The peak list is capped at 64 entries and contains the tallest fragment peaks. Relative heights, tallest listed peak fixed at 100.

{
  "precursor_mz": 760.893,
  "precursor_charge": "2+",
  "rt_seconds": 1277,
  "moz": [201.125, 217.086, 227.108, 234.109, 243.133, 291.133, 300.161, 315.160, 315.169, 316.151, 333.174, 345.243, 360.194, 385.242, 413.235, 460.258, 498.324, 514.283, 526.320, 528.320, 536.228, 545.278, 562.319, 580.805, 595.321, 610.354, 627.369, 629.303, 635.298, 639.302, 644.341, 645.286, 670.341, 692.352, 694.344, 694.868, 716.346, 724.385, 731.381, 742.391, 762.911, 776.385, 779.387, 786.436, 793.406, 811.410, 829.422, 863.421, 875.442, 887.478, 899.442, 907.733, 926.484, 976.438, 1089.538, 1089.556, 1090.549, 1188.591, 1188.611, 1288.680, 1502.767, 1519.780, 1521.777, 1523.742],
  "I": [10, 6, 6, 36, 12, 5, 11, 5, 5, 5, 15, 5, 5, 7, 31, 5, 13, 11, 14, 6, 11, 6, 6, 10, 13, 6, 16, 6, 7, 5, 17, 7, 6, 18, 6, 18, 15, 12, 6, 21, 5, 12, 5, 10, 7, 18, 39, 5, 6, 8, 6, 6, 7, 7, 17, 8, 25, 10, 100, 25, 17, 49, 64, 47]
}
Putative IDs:
  IGIEITDSPYVVTN (99%)
Modified residues: none; Matched intensity: 45%; Order taken from the database: I1-E4, T13-N14
Peaks accounted for: y(2) +TN at 234.11; y(3) +V at 333.17; y(6) +PYV at 692.35; y(7) +S at 779.39; b(4) at 413.24; b(5) +I at 526.32; b(6) +T at 627.37; b(7) +D at 742.39; b(8) +S at 829.42; b(9) +P at 926.48; b(10) +Y at 1089.54; b(11) +V at 1188.61; y(3)-H2O at 315.17; y(3)-NH3 at 316.15; y(10)-H2O at 1090.55; b(7)-H2O at 724.39; b(8)-H2O at 811.41; a(4) at 385.24; a(5) at 498.32; internal IE at 243.13

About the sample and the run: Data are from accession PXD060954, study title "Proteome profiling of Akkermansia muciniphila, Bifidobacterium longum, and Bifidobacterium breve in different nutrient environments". The sample is from Akkermansia muciniphila ATCC BAA-835. Conditions of this sample: strain: ATCC BAA-835; treatment: monoculture; medium: BHI base medium; material: cell pellet; time: 24 h. Protease: trypsin. Measurements were performed with timsTOF Pro as the instrument.